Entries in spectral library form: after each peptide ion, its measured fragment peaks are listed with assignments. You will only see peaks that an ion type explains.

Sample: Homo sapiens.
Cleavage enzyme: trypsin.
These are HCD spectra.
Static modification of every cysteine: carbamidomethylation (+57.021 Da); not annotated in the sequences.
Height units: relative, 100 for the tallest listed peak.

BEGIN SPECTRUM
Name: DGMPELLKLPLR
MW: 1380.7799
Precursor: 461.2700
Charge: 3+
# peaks
102.055 [5.4%] <imm. E>,
104.053 [100.0%] <imm. M>,
145.061 [11.2%] <a2>,
173.055 [8.8%] <b2>,
175.119 [19.3%] <y1>,
193.132 [2.9%] <y3++>,
199.108 [25.2%] <PE-CO internal>,
199.181 [8.8%] <LL-CO internal>,
227.102 [54.2%] <PE internal>,
227.174 [2.7%] <LL internal>,
242.186 [3.2%] <LK internal>,
313.720 [3.2%] <y5++>,
340.186 [37.1%] <PEL internal>,
360.238 [6.7%] <y9+++>,
368.228 [5.4%] <y3-NH3>,
385.255 [40.2%] <y3>,
426.805 [8.1%] <y7++>,
453.271 [7.8%] <PELL internal>,
482.321 [3.2%] <y8-H2O++>,
491.325 [8.7%] <y8++>,
498.339 [29.7%] <y4>,
539.852 [74.6%] <y9++>,
605.373 [3.2%] <y10++>,
626.436 [39.1%] <y5>,
694.446 [2.7%] <PELLKL internal>,
739.518 [29.1%] <y6>,
852.602 [24.8%] <y7>,
981.648 [10.7%] <y8>
END SPECTRUM
Match probability: 99%

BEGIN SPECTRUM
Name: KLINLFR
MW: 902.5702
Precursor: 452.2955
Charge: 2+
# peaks
120.082 [11.2%] <imm. F>,
129.113 [2.9%] <imm. R>,
158.094 [2.5%] <y1-NH3>,
175.120 [26.1%] <y1>,
224.177 [3.2%] <b2-H2O>,
225.161 [10.2%] <b2-NH3>,
228.136 [3.9%] <IN internal>,
242.187 [4.0%] <b2>,
322.190 [3.0%] <y2>,
435.276 [6.2%] <y3>,
443.783 [5.5%] <prec-NH3++>,
532.290 [4.6%] <y4-NH3>,
549.320 [32.7%] <y4>,
662.403 [100.0%] <y5>,
775.489 [69.9%] <y6>
END SPECTRUM
Match probability: 99%

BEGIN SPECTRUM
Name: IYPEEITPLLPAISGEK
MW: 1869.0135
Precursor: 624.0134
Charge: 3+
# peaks
129.102 [9.0%] <y1-H2O>,
130.086 [2.5%] <y1-NH3>,
136.076 [24.5%] <imm. Y>,
141.103 [5.9%] <PA-CO internal>,
147.113 [8.9%] <y1>,
169.097 [7.4%] <PA internal>,
173.129 [2.2%] <IS-CO internal>,
183.149 [11.7%] <PL-CO internal>,
199.108 [3.0%] <TP internal>,
201.123 [18.3%] <IS internal>,
211.144 [14.8%] <PL internal>,
215.139 [3.0%] <IT internal>,
227.103 [15.8%] <PE internal>,
243.132 [4.1%] <EI internal>,
249.160 [26.1%] <a2>,
277.154 [9.4%] <b2>,
282.181 [2.9%] <LPA internal>,
324.226 [3.6%] <PLL internal>,
333.175 [3.0%] <y3>,
351.195 [56.9%] <y7++>,
356.144 [24.8%] <PEE internal>,
407.736 [3.3%] <y8++>,
420.210 [15.9%] <y4>,
425.275 [2.5%] <ITPL internal>,
441.236 [5.7%] <EITP internal>,
469.232 [17.7%] <PEEI internal>,
512.804 [6.7%] <y10++>,
533.292 [10.6%] <y5>,
555.279 [3.5%] <PAISGE internal>,
570.277 [13.8%] <PEEIT internal>,
604.331 [13.2%] <y6>,
632.291 [6.9%] <b5>,
683.366 [2.1%] <y7-H2O>,
701.383 [100.0%] <y7>,
745.379 [3.6%] <b6>,
814.466 [14.5%] <y8>,
828.411 [11.3%] <b7-H2O>,
846.421 [3.6%] <b7>,
927.536 [3.3%] <y9>,
1024.604 [22.7%] <y10>,
1056.553 [3.1%] <b9>,
1125.643 [2.7%] <y11>
END SPECTRUM
Match probability: 99%

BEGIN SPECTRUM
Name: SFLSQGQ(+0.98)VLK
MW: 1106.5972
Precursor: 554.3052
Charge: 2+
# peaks
120.081 [12.9%] <imm. F>,
129.102 [5.9%] <y1-H2O>,
130.086 [1.2%] <y1-NH3>,
147.112 [8.8%] <y1>,
173.128 [2.1%] <LS-CO internal>,
201.124 [4.5%] <LS internal>,
207.112 [100.0%] <a2>,
216.097 [2.5%] <SQ internal>,
233.165 [2.2%] <FL-CO internal>,
235.107 [43.9%] <b2>,
260.197 [6.5%] <y2>,
261.159 [2.0%] <FL internal>,
273.118 [1.2%] <SQG internal>,
286.139 [4.9%] <GQ(+0.98)V internal>,
315.128 [2.2%] <QGQ(+0.98) internal>,
348.190 [2.1%] <b3>,
359.265 [8.2%] <y3>,
399.226 [2.6%] <GQ(+0.98)VL internal>,
402.159 [5.5%] <SQGQ(+0.98) internal>,
428.250 [1.9%] <y8-H2O++>,
545.327 [18.7%] <y5>,
656.361 [7.0%] <y6-NH3>,
673.387 [12.7%] <y6>,
760.416 [59.9%] <y7>,
855.488 [1.9%] <y8-H2O>,
873.501 [43.5%] <y8>
END SPECTRUM
Match probability: 99%